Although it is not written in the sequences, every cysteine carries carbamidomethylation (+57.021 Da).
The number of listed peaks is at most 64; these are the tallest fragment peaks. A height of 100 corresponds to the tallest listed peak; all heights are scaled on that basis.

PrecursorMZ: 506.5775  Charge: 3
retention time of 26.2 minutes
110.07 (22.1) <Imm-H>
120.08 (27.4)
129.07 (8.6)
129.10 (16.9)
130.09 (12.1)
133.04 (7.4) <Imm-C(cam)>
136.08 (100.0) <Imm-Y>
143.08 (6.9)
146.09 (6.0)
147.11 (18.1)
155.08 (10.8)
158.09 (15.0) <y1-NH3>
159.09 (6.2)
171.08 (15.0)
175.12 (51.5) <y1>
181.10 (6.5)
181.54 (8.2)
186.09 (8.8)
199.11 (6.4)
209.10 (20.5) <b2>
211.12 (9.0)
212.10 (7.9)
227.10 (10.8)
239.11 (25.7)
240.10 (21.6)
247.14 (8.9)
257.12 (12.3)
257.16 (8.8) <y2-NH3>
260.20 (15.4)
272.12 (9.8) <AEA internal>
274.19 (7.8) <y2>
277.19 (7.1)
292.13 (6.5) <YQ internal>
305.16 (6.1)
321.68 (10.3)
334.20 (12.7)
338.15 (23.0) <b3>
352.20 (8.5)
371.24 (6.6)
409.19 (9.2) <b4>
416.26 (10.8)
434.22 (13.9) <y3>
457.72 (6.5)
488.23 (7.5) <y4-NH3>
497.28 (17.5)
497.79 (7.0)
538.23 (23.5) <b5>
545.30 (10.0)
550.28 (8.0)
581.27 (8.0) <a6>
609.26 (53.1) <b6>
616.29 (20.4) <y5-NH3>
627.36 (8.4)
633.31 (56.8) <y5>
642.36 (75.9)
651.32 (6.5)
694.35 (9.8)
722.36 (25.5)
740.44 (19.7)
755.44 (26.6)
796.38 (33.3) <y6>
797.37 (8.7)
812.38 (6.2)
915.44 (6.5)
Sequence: AHEAEALYQACVR, very strong
Modifications: only the fixed ones | Theoretical neutral mass: 1516.7093 Da | Matched intensity: 46% | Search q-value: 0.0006 | Protein's organism: Mus musculus | Stretches of unproven order: A1-H2, Q9-A10

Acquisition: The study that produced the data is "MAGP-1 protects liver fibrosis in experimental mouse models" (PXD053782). The biological source of the sample is Mus musculus. The digesting enzyme was trypsin. Fragmentation by HCD; spectra measured on LTQ Orbitrap Elite.